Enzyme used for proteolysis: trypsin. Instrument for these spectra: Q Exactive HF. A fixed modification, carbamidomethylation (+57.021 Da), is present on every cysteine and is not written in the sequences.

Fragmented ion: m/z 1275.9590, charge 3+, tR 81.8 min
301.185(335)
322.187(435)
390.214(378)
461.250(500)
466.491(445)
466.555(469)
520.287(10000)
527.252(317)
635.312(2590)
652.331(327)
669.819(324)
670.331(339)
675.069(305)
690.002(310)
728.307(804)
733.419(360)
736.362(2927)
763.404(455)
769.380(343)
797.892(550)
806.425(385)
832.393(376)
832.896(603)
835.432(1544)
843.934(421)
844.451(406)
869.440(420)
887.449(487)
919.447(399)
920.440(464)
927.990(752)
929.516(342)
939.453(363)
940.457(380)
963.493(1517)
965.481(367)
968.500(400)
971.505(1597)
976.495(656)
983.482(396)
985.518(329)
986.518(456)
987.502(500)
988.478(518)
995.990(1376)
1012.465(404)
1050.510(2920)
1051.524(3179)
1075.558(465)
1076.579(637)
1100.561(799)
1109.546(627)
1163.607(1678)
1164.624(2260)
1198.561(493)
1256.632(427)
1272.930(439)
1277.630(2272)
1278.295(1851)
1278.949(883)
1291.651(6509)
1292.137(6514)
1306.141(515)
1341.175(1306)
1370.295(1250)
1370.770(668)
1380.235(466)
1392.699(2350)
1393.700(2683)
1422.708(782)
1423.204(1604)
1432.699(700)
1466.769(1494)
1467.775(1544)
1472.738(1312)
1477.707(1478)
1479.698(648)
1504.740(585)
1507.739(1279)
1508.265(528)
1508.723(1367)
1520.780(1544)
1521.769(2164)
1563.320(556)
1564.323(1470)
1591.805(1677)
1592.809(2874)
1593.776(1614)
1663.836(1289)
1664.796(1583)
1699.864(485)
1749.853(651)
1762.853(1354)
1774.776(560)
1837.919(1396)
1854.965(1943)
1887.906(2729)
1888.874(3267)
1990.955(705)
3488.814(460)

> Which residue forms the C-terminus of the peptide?
Arginine, i.e. R.

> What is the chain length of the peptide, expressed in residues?
The peptide is 35 residues long.

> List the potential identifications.
LNFM[Oxidation]GSAHLIDYVDAVNLSSAAQTQLSQVTDPTFR 0.98

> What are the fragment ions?
322.19: y2, 520.29: y4, 635.31: y5, 736.36: y6, 832.39: b15^2+, 832.90: b15^2+ iso1, 835.43: y7, 963.49: y8, 1050.51: y9, 1100.56: b10, 1109.55: b21-NH3^2+, 1163.61: y10, 1198.56: b11-NH3, 1291.65: y11, 1306.14: y24^2+, 1392.70: y12, 1393.70: y12 iso1, 1423.20: b27-H2O^2+, 1467.78: y27-H2O^2+, 1477.71: b13, 1520.78: y13, 1591.81: y14, 1592.81: y14 iso1, 1749.85: y16, 1762.85: b16

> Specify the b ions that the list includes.
b10, b13, b15 and b16.

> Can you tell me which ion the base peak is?
Peak m/z 520.287 -> y4: the last 4 residues (PTFR), charge 1+.